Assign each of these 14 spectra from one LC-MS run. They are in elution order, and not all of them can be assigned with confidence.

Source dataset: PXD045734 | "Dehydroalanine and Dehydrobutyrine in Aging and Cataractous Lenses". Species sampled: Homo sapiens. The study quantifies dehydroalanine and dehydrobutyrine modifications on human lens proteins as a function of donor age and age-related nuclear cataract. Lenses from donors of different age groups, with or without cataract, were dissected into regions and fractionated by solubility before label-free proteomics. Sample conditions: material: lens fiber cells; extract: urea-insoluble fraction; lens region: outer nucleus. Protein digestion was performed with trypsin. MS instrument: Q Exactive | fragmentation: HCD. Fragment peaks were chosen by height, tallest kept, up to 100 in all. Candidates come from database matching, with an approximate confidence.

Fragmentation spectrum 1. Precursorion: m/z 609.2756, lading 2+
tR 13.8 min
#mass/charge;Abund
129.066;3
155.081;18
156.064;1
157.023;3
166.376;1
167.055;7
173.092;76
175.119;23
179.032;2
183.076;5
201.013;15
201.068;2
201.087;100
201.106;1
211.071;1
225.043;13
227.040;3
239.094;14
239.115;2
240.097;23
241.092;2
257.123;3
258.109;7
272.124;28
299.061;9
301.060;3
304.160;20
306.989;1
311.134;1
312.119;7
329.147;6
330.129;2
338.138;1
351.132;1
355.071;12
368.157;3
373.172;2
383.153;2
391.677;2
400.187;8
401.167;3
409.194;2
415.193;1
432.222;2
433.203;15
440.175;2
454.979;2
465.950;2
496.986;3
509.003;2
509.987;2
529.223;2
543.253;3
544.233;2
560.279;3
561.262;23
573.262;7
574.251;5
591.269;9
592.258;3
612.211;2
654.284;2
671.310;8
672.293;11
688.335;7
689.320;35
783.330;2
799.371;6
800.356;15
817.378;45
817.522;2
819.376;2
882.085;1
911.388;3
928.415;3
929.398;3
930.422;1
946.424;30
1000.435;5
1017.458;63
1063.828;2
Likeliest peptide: AEAEQQQQ[Deamidated]ER
Certainty: likely
Not ruled out: AEAEQQQ[Deamidated]QER, unlikely
The doubt is over which residue is modified.
Protein: Phakinin (BFSP2, Q13515)
Ions assigned under the best match: 201.087 -> b2+ | 173.092 -> a2+ | 1017.458 -> y8+ | 817.378 -> y6+ | 689.320 -> y5+ | 946.424 -> y7+ | 272.124 -> b3+ | 175.119 -> y1+ | 240.097 -> internal EQ-H2O | 561.262 -> y4+ | 304.160 -> y2+ | 433.203 -> y3+ | 800.356 -> y6-NH3+ | 672.293 -> y5-NH3+ | 671.310 -> y5-H2O+ | 400.187 -> y6-H2O++ | 258.109 -> internal EQ | 312.119 -> internal EAE-H2O | 329.147 -> internal AEQ | 799.371 -> y6-H2O+ | 1000.435 -> y8-NH3+ | 183.076 -> b2-H2O+ | 401.167 -> b4+ | 543.253 -> y4-H2O+ | 928.415 -> y7-H2O+ | 257.123 -> internal QQ | 929.398 -> y7-NH3+ | 409.194 -> y6++ | 330.129 -> internal EAE | 544.233 -> y4-NH3+ | 529.223 -> b5+ | 373.172 -> a4+ | 383.153 -> b4-H2O+ | 415.193 -> y3-H2O+ | 311.134 -> internal AEQ-H2O

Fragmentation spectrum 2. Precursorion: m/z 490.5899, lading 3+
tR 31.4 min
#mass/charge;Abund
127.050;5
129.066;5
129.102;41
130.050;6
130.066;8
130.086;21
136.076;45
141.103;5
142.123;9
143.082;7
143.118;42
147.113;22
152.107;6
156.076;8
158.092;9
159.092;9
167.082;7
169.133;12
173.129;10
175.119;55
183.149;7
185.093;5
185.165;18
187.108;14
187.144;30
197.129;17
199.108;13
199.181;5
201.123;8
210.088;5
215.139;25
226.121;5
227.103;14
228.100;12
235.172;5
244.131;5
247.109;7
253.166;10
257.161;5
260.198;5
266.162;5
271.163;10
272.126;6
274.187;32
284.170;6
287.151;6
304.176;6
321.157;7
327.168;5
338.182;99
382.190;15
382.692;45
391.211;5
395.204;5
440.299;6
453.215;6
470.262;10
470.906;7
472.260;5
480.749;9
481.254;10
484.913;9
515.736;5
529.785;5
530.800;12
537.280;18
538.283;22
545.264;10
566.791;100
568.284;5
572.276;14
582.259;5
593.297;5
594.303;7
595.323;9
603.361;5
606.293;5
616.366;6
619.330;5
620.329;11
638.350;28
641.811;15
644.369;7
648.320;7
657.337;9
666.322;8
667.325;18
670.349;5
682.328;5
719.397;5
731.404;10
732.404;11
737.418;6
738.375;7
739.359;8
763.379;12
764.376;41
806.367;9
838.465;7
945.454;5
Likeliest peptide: [Carbamidomethyl]-IRLYEREDYR
Certainty: possible
Ions assigned: 566.791 -> b8++ | 338.182 -> y2+ | 175.119 -> y1+ | 136.076 -> imm. Y | 143.118 -> a1+ | 641.811 -> y9-NH3++ | 572.276 -> y8++ | 732.404 -> b5+ | 158.092 -> y1-NH3+ | 484.913 -> precursor-NH3+++ | 321.157 -> y2-NH3+ | 648.320 -> b9++ | 440.299 -> b3+ | 603.361 -> b4+ | 515.736 -> y7++

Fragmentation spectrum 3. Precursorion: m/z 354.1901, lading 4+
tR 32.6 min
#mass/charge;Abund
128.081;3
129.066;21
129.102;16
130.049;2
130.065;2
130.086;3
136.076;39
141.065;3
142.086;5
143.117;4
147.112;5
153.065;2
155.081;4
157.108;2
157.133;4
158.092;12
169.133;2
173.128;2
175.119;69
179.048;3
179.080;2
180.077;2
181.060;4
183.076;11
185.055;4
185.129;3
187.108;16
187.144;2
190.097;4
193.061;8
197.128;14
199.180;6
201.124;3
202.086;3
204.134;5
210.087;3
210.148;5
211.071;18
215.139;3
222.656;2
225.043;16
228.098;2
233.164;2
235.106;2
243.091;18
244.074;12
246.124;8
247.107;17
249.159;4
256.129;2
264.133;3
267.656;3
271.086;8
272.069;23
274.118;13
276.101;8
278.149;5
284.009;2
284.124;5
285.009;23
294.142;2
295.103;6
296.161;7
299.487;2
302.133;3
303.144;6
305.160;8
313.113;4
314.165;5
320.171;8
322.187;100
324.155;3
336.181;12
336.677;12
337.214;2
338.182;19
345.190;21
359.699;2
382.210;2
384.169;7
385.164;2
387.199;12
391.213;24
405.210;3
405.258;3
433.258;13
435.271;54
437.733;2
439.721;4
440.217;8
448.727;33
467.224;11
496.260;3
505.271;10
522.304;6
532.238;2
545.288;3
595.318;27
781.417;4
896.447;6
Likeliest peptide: QYLLDK[Carboxymethyl]KEYR
Certainty: likely
Ions assigned: 175.119 -> y1+ | 136.076 -> imm. Y | 448.727 -> y6++ | 595.318 -> y4+ | 391.213 -> y5++ | 338.182 -> y2+ | 274.118 -> b2-H2O+ | 387.199 -> b3-H2O+ | 158.092 -> y1-NH3+ | 467.224 -> y3+ | 505.271 -> y7++ | 320.171 -> y2-H2O+ | 440.217 -> y6-NH3++ | 896.447 -> y6+ | 781.417 -> y5+ | 439.721 -> y6-H2O++ | 405.210 -> b3+ | 496.260 -> y7-H2O++ | 264.133 -> a2+ | 157.108 -> y1-H2O+ | 299.487 -> y6+++ | 382.210 -> y5-H2O++

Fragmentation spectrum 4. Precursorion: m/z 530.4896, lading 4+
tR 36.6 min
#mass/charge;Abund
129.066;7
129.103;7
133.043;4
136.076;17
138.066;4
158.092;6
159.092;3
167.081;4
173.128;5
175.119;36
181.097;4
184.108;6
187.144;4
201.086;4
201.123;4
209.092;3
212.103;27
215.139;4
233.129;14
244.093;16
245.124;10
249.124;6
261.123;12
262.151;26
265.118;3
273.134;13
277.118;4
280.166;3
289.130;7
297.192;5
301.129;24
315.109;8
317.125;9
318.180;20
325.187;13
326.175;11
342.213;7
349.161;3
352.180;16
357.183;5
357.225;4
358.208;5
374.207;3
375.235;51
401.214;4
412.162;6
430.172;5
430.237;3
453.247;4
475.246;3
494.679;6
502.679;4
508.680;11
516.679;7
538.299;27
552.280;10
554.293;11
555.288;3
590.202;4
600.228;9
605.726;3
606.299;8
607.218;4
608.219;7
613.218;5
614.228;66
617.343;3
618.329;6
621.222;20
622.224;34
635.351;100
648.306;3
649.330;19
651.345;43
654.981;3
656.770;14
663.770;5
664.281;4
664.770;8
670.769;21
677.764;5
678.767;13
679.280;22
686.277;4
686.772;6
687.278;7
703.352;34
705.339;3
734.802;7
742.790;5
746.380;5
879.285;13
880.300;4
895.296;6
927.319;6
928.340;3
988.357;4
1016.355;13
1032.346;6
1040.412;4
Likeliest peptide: HYEC[Carbamidomethyl]SSDH[Oxidation]PNLQPYLSR
Certainty: unlikely
Not ruled out: HYEC[Carbamidomethyl]SSDHP[Oxidation]NLQPYLSR, unlikely
The doubt is over which residue is modified.
Ions assigned under the best match: 635.351 -> y5+ | 375.235 -> y3+ | 175.119 -> y1+ | 622.224 -> b10++ | 538.299 -> y4+ | 212.103 -> internal PN | 262.151 -> y2+ | 301.129 -> b2+ | 318.180 -> y5++ | 136.076 -> imm. Y | 233.129 -> internal PY-CO | 879.285 -> b7+ | 678.767 -> b11++ | 273.134 -> a2+ | 325.187 -> internal PNL | 261.123 -> internal PY | 245.124 -> y2-NH3+ | 516.679 -> b8++ | 1032.346 -> b8+ | 184.108 -> internal PN-CO | 158.092 -> y1-NH3+ | 618.329 -> y5-NH3+ | 412.162 -> b3-H2O+ | 746.380 -> y6-NH3+ | 430.172 -> b3+ | 742.790 -> b12++ | 613.218 -> b10-H2O++ | 358.208 -> y3-NH3+ | 173.128 -> internal LS-CO | 201.123 -> internal LS | 453.247 -> internal PNLQ | 133.043 -> imm. C(cam) | 357.225 -> y3-H2O+ | 590.202 -> b4+ | 617.343 -> y5-H2O+ | 374.207 -> internal PYL | 430.237 -> y7-NH3++

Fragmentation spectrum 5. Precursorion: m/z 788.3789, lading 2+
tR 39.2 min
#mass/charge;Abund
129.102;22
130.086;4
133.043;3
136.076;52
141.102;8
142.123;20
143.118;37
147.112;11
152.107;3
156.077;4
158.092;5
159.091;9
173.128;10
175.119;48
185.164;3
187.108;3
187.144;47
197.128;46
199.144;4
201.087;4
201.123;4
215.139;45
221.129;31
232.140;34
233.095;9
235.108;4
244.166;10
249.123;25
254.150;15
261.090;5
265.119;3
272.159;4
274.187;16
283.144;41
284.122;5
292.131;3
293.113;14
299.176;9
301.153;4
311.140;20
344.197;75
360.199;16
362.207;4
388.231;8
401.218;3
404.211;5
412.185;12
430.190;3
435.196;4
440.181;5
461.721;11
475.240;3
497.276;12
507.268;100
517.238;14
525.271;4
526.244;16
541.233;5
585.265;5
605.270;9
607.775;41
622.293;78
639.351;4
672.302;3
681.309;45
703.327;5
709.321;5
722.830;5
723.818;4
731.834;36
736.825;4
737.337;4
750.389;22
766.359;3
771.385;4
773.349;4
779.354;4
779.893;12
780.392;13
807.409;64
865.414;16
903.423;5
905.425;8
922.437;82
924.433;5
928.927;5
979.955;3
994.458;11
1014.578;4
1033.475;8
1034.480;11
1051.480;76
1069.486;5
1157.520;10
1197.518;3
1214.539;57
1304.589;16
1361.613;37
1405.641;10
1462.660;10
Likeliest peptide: ITFYEDK[Carboxymethyl]NFQGR
Certainty: likely
Ions assigned: 507.268 -> y4+ | 922.437 -> y7+ | 1051.480 -> y8+ | 344.197 -> b3-H2O+ | 807.409 -> y6+ | 1214.539 -> y9+ | 136.076 -> imm. Y | 175.119 -> y1+ | 187.144 -> a2+ | 197.128 -> b2-H2O+ | 681.309 -> y10++ | 215.139 -> b2+ | 283.144 -> internal FY-CO | 607.775 -> y9++ | 1361.613 -> y10+ | 731.834 -> y11++ | 232.140 -> y2+ | 221.129 -> internal TF-CO | 249.123 -> internal TF | 311.140 -> internal FY | 360.199 -> y3+ | 526.244 -> y8++ | 517.238 -> y8-H2O++ | 293.113 -> internal YE | 412.185 -> internal TFY | 497.276 -> a4+ | 461.721 -> y7++ | 1034.480 -> y8-H2O+ isotope | 1462.660 -> y11+ | 1033.475 -> y8-H2O+ | 722.830 -> y11-H2O++ | 1069.486 -> b8+ | 541.233 -> internal TFYE | 440.181 -> internal FYE | 404.211 -> y6++ | 158.092 -> y1-NH3+ | 362.207 -> b3+ | 301.153 -> internal K[Carboxymethyl]N | 525.271 -> b4+ | 672.302 -> y10-H2O++ | 1197.518 -> y9-NH3+ | 265.119 -> internal YE-CO

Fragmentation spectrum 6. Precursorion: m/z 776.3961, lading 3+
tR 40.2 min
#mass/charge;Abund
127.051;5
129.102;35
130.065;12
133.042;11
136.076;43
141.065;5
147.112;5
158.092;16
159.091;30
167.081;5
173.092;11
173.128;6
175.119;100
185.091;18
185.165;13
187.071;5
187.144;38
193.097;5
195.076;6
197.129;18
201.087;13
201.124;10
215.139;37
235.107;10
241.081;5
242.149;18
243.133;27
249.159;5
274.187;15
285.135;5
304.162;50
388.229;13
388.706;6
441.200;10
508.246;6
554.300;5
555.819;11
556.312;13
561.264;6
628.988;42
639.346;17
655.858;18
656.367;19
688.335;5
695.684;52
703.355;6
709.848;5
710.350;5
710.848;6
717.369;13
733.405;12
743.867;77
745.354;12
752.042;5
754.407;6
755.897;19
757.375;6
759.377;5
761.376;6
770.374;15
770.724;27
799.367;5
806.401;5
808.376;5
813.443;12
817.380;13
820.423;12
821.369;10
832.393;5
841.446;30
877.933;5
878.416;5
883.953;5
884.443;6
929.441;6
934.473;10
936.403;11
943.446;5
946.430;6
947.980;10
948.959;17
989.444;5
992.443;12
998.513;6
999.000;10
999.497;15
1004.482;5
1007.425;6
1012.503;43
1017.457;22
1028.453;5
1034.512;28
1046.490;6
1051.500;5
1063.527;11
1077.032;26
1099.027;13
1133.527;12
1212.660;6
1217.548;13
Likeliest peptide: LEAELREIRAEAEQQQQ[Deamidated]ER
Certainty: likely
Not ruled out: LEAELREIRAEAEQ[Deamidated]QQQER, unlikely
The doubt is over which residue is modified.
Protein: Phakinin (BFSP2, Q13515)
Ions assigned under the best match: 175.119 -> y1+ | 743.867 -> y12++ | 695.684 -> y17+++ | 304.162 -> y2+ | 1012.503 -> b17++ | 215.139 -> a2+ | 841.446 -> b7+ | 1034.512 -> y17-NH3++ | 243.133 -> b2+ | 770.724 -> precursor-NH3+++ | 1077.032 -> b18++ | 1017.457 -> y8+ | 755.897 -> b13++ | 655.858 -> b11++ | 158.092 -> y1-NH3+ | 999.497 -> y16-NH3++ isotope | 770.374 -> precursor-H2O+++ | 817.380 -> y6+ | 1099.027 -> y18-NH3++ | 201.087 -> internal EA | 1217.548 -> y10+ | 813.443 -> a7+ | 173.092 -> internal EA-CO | 555.819 -> b9++ | 947.980 -> b16++ | 934.473 -> y15-NH3++ | 999.000 -> y16-NH3++ | 946.430 -> y7+ | 998.513 -> y16-H2O++ | 561.264 -> y4+ | 877.933 -> y14-NH3++ | 808.376 -> y13++ | 883.953 -> b15++ | 799.367 -> y6-H2O+

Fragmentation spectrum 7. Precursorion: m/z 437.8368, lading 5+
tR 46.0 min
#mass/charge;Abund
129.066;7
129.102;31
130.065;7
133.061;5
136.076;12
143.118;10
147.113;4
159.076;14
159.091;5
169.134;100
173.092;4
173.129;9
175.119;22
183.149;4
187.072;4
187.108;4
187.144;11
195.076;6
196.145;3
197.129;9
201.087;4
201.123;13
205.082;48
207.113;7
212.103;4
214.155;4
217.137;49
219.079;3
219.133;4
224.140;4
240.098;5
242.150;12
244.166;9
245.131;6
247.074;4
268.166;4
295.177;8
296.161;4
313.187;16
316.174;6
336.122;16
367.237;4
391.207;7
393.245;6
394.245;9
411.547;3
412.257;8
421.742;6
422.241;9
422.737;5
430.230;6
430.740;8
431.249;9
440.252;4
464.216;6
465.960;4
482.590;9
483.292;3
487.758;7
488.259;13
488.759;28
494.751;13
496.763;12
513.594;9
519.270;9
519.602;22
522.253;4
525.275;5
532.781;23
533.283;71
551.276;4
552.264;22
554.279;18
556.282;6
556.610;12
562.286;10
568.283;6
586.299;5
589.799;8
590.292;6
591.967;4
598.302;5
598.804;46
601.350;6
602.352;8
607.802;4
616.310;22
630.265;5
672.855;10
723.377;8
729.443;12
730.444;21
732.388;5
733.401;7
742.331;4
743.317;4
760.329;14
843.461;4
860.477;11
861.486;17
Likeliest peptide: QLAVAQQTLKN[Deamidated]ELDRYHR isolated at M+1
Certainty: possible
Not ruled out: QLAVAQQ[Deamidated]TLKN[Deamidated]ELDRYHR, unlikely; QLAVAQ[Deamidated]QTLKN[Deamidated]ELDRYHR, unlikely
Protein: Filensin (BFSP1, Q12934)
Ions assigned under the best match: 616.310 -> y9++ | 175.119 -> y1+ | 552.264 -> y8++ | 313.187 -> b3+ | 494.751 -> y7++ | 242.150 -> b2+ | 136.076 -> imm. Y | 672.855 -> y10++ | 482.590 -> y11+++ | 394.245 -> b4-H2O+ | 723.377 -> y11++ | 412.257 -> b4+ | 295.177 -> b3-H2O+ | 430.230 -> y6++ | 316.174 -> y4++ | 525.275 -> y12+++ | 214.155 -> a2+ | 296.161 -> b3-NH3+ | 224.140 -> b2-H2O+ | 607.802 -> y9-NH3++ | 483.292 -> b5+

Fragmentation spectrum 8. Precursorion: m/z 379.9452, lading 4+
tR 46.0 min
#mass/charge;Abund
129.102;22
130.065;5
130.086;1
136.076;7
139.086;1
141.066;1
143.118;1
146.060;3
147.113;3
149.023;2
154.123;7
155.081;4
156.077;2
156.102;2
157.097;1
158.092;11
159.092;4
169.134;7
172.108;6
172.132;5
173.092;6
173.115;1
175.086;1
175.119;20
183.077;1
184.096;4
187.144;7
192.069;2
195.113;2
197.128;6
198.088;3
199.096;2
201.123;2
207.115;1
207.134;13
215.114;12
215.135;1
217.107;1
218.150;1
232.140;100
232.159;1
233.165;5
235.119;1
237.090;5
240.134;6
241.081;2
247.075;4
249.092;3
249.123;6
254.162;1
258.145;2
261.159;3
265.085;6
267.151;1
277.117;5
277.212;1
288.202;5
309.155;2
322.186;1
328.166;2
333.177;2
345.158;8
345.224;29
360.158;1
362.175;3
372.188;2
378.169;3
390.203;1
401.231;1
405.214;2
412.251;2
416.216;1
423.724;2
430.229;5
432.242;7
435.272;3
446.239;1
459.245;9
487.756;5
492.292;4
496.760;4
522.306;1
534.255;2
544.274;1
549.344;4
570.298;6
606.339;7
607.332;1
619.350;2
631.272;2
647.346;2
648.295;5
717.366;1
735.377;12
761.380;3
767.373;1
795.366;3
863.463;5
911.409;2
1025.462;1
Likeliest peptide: M[Dioxidation]TIFEKENFIGR
Certainty: probable
Modifications: dioxidation on M1 | Protein: Beta-crystallin A3 (CRYBA1, P05813)
Ions assigned: 232.140 -> y2+ | 345.224 -> y3+ | 175.119 -> y1+ | 215.114 -> y2-NH3+ | 735.377 -> y6+ | 158.092 -> y1-NH3+ | 432.242 -> y7++ | 606.339 -> y5+ | 240.134 -> internal EK-H2O | 570.298 -> y9++ | 249.123 -> internal FE-CO | 265.085 -> b2+ | 237.090 -> a2+ | 487.756 -> y8-H2O++ | 863.463 -> y7+ | 277.117 -> internal FE | 233.165 -> internal IF-CO | 496.760 -> y8++ | 247.075 -> b2-H2O+ | 492.292 -> y4+ | 261.159 -> internal IF | 378.169 -> b3+ | 372.188 -> internal KEN | 911.409 -> b7+ | 534.255 -> internal FEKE | 405.214 -> internal FEK | 423.724 -> y7-NH3++ | 258.145 -> internal EK | 390.203 -> internal IFE | 1025.462 -> b8+ | 717.366 -> y6-H2O+ | 360.158 -> b3-H2O+ | 173.115 -> y3++

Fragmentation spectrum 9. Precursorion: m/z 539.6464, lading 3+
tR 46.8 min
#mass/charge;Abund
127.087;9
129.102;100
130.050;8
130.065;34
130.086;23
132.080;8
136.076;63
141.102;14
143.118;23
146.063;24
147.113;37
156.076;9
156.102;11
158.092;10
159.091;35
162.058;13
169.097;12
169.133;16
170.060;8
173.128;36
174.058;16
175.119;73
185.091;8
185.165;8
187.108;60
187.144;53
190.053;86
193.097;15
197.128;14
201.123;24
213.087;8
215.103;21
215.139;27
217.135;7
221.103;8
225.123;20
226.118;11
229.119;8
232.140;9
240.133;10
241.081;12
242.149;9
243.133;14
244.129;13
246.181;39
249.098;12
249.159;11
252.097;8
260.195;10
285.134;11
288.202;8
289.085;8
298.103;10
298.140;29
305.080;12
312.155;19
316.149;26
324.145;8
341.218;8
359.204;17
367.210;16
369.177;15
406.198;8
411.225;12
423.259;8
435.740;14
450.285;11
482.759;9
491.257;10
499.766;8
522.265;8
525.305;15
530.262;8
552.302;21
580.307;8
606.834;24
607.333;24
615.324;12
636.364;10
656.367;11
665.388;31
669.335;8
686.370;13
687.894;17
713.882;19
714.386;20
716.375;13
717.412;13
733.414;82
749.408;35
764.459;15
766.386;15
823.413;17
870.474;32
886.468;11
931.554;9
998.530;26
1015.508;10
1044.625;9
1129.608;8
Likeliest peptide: SLSNK[Carbamyl]LTLDKLDVK
Certainty: unlikely
Not ruled out: [Carbamyl]-SLSNKLTLDKLDVK, unlikely
The doubt is over which residue is modified.
Ions assigned under the best match: 129.102 -> y1-H2O+ | 246.181 -> y2+ | 147.113 -> y1+ | 173.128 -> a2+ | 665.388 -> y11++ | 201.123 -> b2+ | 130.086 -> y1-NH3+ | 359.204 -> y6++ | 686.370 -> b6+ | 717.412 -> y6+ | 931.554 -> y8+ | 1044.625 -> y9+ | 499.766 -> b9-NH3++

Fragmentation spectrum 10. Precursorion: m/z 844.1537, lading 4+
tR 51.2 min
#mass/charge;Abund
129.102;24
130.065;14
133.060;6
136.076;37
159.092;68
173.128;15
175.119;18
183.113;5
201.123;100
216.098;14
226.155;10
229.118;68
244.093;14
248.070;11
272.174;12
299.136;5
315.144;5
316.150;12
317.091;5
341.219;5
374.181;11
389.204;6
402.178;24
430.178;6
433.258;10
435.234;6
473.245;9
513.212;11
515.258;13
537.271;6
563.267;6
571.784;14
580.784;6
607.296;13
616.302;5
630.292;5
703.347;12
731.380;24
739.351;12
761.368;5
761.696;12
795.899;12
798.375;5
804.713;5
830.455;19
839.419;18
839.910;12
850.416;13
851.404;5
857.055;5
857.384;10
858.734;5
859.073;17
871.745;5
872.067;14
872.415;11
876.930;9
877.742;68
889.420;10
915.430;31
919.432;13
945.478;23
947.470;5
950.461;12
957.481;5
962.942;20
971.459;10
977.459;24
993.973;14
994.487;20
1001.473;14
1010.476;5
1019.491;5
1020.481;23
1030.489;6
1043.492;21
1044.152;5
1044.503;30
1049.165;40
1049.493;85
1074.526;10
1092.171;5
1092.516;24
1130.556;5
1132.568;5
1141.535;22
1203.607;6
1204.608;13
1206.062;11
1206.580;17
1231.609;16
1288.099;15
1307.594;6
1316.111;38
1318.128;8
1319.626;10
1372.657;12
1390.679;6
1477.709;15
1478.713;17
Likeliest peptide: VESGAWIGYEH[Carbamidomethyl]TSFC[Carbamidomethyl]GQQFILERGEYPR
Certainty: probable
Not ruled out: VESGAWIGYE[Carbamidomethyl]HTSFC[Carbamidomethyl]GQQFILERGEYPR, unlikely
The doubt is over which residue is modified.
Modifications: carbamidomethylation on H11 and carbamidomethylation on C15 | Protein: Beta-crystallin A3 (CRYBA1, P05813)
Ions assigned under the best match: 201.123 -> a2+ | 1049.493 -> y26+++ isotope | 877.742 -> y21+++ | 159.092 -> imm. W | 229.118 -> b2+ | 1049.165 -> y26+++ | 1316.111 -> y21++ | 136.076 -> imm. Y | 915.430 -> y22+++ | 1044.503 -> y17++ | 402.178 -> internal SGAW | 1092.516 -> b10+ | 977.459 -> y23+++ | 1141.535 -> y18++ | 175.119 -> y1+ | 993.973 -> y16++ | 216.098 -> internal SGA | 761.696 -> y18+++ isotope | 316.150 -> b3+ | 950.461 -> y15++ | 272.174 -> y2+ | 1372.657 -> y22++ | 1206.062 -> y19++ | 889.420 -> y7-NH3+ | 876.930 -> y14++ | 435.234 -> y3+ | 1307.594 -> y21-NH3++ | 389.204 -> y6++ | 1092.171 -> y27+++ | 315.144 -> internal GAW | 858.734 -> y20+++ | 761.368 -> y18+++ | 630.292 -> b6+

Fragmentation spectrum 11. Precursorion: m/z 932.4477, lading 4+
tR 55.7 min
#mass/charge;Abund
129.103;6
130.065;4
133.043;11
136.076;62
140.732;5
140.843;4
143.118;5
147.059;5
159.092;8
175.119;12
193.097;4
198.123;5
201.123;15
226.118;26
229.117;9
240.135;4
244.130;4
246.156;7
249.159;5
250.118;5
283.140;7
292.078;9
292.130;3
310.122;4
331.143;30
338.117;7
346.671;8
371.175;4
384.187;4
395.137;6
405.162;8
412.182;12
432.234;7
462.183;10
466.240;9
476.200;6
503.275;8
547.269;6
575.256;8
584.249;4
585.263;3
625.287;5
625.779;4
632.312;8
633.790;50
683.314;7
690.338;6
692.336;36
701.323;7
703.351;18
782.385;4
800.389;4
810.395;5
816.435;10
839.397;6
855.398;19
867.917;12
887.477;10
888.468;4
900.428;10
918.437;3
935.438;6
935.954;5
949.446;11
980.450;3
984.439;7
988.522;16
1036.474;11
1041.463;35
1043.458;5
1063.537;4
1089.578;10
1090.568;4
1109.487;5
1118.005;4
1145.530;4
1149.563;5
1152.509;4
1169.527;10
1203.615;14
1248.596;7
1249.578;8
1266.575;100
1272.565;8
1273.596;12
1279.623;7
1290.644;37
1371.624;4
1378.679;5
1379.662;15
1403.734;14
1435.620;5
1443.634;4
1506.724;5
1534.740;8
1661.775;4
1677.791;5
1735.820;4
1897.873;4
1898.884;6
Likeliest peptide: unidentified

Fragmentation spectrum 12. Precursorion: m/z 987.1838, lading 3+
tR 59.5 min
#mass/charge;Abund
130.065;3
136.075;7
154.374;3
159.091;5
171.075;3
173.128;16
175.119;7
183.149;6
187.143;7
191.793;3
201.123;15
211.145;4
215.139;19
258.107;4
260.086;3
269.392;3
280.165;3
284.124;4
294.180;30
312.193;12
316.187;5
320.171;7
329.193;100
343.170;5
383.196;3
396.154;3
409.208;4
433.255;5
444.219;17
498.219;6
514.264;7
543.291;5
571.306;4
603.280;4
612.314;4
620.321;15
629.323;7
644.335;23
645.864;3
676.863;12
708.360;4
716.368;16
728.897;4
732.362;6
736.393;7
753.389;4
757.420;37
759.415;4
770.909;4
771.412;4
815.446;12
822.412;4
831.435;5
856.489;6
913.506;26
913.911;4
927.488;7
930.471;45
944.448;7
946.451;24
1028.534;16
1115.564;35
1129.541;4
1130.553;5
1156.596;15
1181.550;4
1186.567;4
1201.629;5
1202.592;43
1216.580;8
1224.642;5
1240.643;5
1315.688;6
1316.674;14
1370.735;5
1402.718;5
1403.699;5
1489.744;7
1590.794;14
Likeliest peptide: YRIPADVDP[Oxidation]LTITSSLSSDGVLTVNGPR
Certainty: unlikely
Ions assigned: 329.193 -> y3+ | 930.471 -> b8+ | 716.368 -> b6+ | 620.321 -> b11-H2O++ | 1156.596 -> b10+ | 676.863 -> b12-H2O++ | 815.446 -> b7+ | 736.393 -> b13++ | 136.075 -> imm. Y | 175.119 -> y1+ | 320.171 -> b2+ | 629.323 -> b11++ | 498.219 -> internal PADVD | 316.187 -> internal TIT | 1201.629 -> y12+ | 1370.735 -> b12+ | 433.255 -> b3+ | 771.412 -> b14-H2O++ isotope | 284.124 -> internal PAD | 770.909 -> b14-H2O++ | 260.086 -> internal SDG

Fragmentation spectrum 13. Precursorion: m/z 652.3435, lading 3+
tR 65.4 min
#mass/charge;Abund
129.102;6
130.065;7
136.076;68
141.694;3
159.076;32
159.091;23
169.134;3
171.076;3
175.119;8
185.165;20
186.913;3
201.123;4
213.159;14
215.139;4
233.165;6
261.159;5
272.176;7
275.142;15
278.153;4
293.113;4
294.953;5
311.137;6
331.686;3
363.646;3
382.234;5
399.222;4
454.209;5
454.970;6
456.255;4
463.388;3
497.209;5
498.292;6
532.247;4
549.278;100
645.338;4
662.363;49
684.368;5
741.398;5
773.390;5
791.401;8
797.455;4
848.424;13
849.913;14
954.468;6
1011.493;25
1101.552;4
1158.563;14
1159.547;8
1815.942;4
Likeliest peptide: VLEGVWIFYE[Carbamidomethyl]LPNYR
Certainty: likely
Ions assigned: 549.278 -> y4+ | 136.076 -> imm. Y | 662.363 -> y5+ | 1011.493 -> y7+ | 159.091 -> imm. W | 185.165 -> a2+ | 275.142 -> y4++ | 213.159 -> b2+ | 1158.563 -> y8+ | 848.424 -> y6+ | 175.119 -> y1+ | 233.165 -> internal IF-CO | 498.292 -> b5+ | 311.137 -> internal FY | 684.368 -> b6+ | 261.159 -> internal IF | 797.455 -> b7+ | 532.247 -> y4-NH3+ | 645.338 -> y5-NH3+ | 399.222 -> b4+ | 331.686 -> y5++

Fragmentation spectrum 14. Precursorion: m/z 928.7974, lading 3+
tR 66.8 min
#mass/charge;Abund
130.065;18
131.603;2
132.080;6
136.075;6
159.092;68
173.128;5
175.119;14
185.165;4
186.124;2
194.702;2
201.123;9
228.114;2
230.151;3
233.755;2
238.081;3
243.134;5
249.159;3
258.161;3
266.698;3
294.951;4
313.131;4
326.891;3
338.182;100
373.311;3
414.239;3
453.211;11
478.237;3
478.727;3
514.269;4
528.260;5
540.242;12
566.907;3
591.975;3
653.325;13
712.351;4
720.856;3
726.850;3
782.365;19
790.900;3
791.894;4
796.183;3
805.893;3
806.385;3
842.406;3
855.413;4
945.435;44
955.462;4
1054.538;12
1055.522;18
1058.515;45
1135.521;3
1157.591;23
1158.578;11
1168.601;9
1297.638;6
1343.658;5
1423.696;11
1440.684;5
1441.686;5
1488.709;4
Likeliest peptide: FN[Deamidated]EIHSLNVLEGSWVLYELSN[Deamidated]YR
Certainty: probable
Modifications: deamidation on N2 and deamidation on N21 | Protein: Gamma-crystallin D (CRYGD, P07320)
Ions assigned: 338.182 -> y2+ | 159.092 -> imm. W | 1058.515 -> y8+ | 945.435 -> y7+ | 1157.591 -> y9+ | 782.365 -> y6+ | 1055.522 -> b9+ | 175.119 -> y1+ | 653.325 -> y5+ | 540.242 -> y4+ | 453.211 -> y3+ | 1423.696 -> b13-H2O+ | 201.123 -> internal SL | 1168.601 -> b10+ | 136.075 -> imm. Y | 1297.638 -> b11+ | 173.128 -> internal SL-CO | 1343.658 -> y10+ | 1441.686 -> b13+ | 528.260 -> b9++ | 243.134 -> internal EI | 313.131 -> b5-NH3++ | 712.351 -> b13-H2O++ | 855.413 -> b15-NH3++ | 478.727 -> b8++ | 842.406 -> b7+